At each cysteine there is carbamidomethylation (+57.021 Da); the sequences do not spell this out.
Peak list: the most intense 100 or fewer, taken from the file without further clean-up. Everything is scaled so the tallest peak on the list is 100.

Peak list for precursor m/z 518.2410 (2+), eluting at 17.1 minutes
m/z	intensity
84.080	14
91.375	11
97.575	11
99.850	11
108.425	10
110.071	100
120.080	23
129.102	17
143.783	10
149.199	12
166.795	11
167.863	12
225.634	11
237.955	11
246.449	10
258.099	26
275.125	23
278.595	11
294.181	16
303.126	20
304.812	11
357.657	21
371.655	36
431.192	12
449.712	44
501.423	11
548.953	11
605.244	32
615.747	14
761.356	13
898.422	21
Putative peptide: HHESNHFK (0.90)
PTMs: none
Elemental formula: C45H62N16O13
Mass error: -0.8 ppm
Explained intensity: 60%
Cleavages seen: 4 of 7
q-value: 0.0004
Precursor neutral mass: 1034.467 Da
Termini: one end was not made by the enzyme
Order taken from the database: E3-N5, F7-K8
Identified fragments:
- 110.071: immonium H
- 449.712: y7++
- 371.655: b6++
- 605.244: b5
- 120.080: immonium F
- 275.125: b2
- 898.422: y7
- 303.126: b5++
- 129.102: y1-H2O
- 294.181: y2
- 84.080: immonium K-NH3
- 761.356: y6

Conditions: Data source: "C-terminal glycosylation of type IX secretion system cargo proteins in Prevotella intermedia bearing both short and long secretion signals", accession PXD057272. Derived from Prevotella intermedia ATCC 25611 = DSM 20706. Digestion protease: trypsin. Acquired on Orbitrap Fusion Lumos.